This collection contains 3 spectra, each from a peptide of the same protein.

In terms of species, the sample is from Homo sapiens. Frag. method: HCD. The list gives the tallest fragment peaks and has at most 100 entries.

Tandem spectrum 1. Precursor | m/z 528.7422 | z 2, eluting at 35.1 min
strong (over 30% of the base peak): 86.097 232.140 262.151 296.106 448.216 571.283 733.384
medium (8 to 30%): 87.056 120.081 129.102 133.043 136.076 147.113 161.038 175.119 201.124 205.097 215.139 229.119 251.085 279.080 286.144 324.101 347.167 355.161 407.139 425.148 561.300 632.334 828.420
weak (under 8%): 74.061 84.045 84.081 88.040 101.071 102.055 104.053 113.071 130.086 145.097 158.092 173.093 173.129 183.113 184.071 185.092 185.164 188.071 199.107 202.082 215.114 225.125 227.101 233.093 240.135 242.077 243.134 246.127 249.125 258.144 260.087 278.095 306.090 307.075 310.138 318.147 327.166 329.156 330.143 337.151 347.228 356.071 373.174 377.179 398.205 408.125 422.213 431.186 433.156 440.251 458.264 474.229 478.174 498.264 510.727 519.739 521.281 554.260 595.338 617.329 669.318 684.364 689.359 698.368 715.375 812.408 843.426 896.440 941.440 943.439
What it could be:
  C(+57.02)YTALTN(+0.98)GR: 0.99
Explained peaks: 74.061: imm. T, 86.097: imm. L/I, 133.043: a1, 136.076: imm. Y, 145.097: internal TA-CO, 158.092: y1-NH3, 173.093: internal TA, 175.119: y1, 215.114: y2-NH3, 215.139: internal LT, 232.140: y2, 296.106: a2, 306.090: b2-H2O, 324.101: b2, 329.156: y3-H2O, 330.143: y3-NH3, 347.167: y3, 407.139: b3-H2O, 425.148: b3, 431.186: y4-NH3, 448.216: y4, 478.174: b4-H2O, 519.739: parent-H2O++, 561.300: y5, 632.334: y6, 715.375: y7-H2O, 733.384: y7, 896.440: y8

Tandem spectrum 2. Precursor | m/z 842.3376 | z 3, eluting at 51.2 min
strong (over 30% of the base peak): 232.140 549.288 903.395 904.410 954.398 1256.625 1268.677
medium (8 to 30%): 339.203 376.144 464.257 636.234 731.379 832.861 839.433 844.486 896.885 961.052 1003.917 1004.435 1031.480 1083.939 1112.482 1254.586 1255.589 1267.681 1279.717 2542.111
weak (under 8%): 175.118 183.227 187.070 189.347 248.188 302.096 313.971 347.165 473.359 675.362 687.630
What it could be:
  DGEGC(+57.02)VDENEC(+57.02)QTKPGIC(+57.02)EN(+0.98)GR: 0.99
Explained peaks: 175.118: y1, 232.140: y2, 302.096: b3, 347.165: y3, 636.234: y5, 896.885: y15++, 903.395: y8, 954.398: y16++, 1003.917: y17++, 1031.480: y9, 1083.939: y18++

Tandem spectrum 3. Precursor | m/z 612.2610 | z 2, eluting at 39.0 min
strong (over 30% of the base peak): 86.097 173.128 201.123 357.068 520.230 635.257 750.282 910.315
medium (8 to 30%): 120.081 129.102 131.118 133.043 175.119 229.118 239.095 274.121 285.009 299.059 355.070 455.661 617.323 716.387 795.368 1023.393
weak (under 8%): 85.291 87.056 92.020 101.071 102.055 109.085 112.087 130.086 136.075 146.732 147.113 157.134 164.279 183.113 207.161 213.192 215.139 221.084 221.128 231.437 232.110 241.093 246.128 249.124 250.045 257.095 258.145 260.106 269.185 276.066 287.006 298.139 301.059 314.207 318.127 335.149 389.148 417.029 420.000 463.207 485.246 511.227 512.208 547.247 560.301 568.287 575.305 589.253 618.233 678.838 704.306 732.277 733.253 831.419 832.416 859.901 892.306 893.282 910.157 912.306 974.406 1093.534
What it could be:
  SLLC(+57.02)DN(+0.98)GQC(+57.02)R: 0.99
Explained peaks: 86.097: imm. L/I, 101.071: imm. Q, 112.087: imm. R-NH3, 133.043: imm. C(cam), 173.128: a2, 175.119: y1, 183.113: b2-H2O, 201.123: b2, 246.128: internal LC(+57.02)-CO, 274.121: internal LC(+57.02), 276.066: internal C(+57.02)D, 314.207: b3, 318.127: y5++, 335.149: y2, 389.148: internal LC(+57.02)D, 455.661: y7++, 463.207: y3, 512.208: y8++, 520.230: y4, 618.233: y5-NH3, 635.257: y5, 732.277: y6-H2O, 733.253: y6-NH3, 750.282: y6, 892.306: y7-H2O, 893.282: y7-NH3, 910.315: y7, 1023.393: y8

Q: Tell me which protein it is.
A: Fibrillin-1 (FBN1, P35555).